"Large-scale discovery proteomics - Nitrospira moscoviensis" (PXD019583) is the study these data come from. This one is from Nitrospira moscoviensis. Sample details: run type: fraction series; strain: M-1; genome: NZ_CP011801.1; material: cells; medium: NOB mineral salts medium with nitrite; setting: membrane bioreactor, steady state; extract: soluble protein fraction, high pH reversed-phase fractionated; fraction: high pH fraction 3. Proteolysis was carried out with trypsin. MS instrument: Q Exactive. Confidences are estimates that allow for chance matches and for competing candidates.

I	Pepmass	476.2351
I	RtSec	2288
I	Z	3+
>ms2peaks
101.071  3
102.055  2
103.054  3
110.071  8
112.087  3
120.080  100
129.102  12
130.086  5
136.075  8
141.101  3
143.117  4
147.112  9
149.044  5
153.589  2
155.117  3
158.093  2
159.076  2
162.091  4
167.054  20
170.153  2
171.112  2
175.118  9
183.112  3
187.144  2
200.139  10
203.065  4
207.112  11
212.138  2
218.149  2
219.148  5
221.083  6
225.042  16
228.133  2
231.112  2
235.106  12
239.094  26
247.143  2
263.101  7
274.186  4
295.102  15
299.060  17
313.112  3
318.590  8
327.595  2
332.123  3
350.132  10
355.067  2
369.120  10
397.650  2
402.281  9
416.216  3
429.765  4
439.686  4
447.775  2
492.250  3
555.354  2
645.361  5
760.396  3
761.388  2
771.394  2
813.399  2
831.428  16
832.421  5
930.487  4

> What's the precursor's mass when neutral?
A neutral mass of 1425.683 Da follows from (m/z − 1.00728) × 3.

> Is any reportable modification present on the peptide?
No modifications to list.

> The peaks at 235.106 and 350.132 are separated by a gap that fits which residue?
The step is 115.026; aspartate (D) has residue mass 115.027 and matches it.

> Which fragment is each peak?
147.112: y1, 402.281: y3, 645.361: y5, 760.396: y6, 831.428: y7, 416.216: y7++, 930.487: y8, 235.106: b2, 350.132: b3, 129.102: y1-H2O, 130.086: y1-NH3, 332.123: b3-H2O, 207.112: a2, 143.117: VA-CO internal, 171.112: VA internal, 203.065: SD internal, 219.148: FV-CO internal, 247.143: FV internal, 263.101: DF internal, 101.071: Imm-Q, 112.087: Imm-R-NH3, 120.080: Imm-F

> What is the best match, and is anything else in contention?
1. FSDFVADQDVRK, confident

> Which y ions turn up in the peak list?
y1, y3, y5, y6, y7 and y8.